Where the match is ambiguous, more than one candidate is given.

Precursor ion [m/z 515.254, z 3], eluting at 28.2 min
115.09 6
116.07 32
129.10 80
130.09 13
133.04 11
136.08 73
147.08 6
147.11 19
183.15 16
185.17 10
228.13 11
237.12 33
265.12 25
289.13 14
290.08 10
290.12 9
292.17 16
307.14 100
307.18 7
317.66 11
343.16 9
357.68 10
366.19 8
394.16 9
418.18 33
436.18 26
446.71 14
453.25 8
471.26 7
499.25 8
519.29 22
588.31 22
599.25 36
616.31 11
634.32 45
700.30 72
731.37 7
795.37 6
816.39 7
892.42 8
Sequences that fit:
1. YKINDPLTYEC[Carbamidomethyl]K | 99%
Molecular formula: C69H106N16O22S
Share of listed intensity explained: 86%
Bond coverage: 9 of 11
Ions assigned:
| m/z | ion |
|---|---|
| 129.10 | y1-H2O+ |
| 130.09 | y1-NH3+ |
| 133.04 | imm(C(cam)) |
| 136.08 | imm(Y) |
| 147.11 | y1+ |
| 228.13 | int IN |
| 237.12 | int TY-CO |
| 265.12 | int TY |
| 289.13 | y2-H2O+ |
| 290.08 | int EC[Carbamidomethyl] |
| 290.12 | y2-NH3+ |
| 292.17 | b2+ |
| 307.14 | y2+ |
| 317.66 | b5++ |
| 343.16 | int IND |
| 357.68 | b6-NH3++ |
| 366.19 | b6++ |
| 394.16 | int TYE |
| 418.18 | y3-H2O+ |
| 436.18 | y3+ |
| 446.71 | y7-H2O++ |
| 471.26 | int KIND |
| 519.29 | b4+ |
| 599.25 | y4+ |
| 616.31 | b5-H2O+ |
| 634.32 | b5+ |
| 700.30 | y5+ |
| 731.37 | b6+ |
| 795.37 | y6-H2O+ |
| 892.42 | y7-H2O+ |

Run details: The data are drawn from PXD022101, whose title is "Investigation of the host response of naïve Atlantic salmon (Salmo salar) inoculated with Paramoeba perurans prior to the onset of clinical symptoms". The sample was obtained from Salmo salar. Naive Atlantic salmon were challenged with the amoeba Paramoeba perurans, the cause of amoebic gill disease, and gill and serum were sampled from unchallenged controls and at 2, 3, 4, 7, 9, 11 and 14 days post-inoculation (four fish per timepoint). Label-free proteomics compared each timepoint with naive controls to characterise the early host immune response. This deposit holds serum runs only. Experimental condition: material: blood serum. Digestion was done with trypsin. Instrument: Q Exactive, HCD.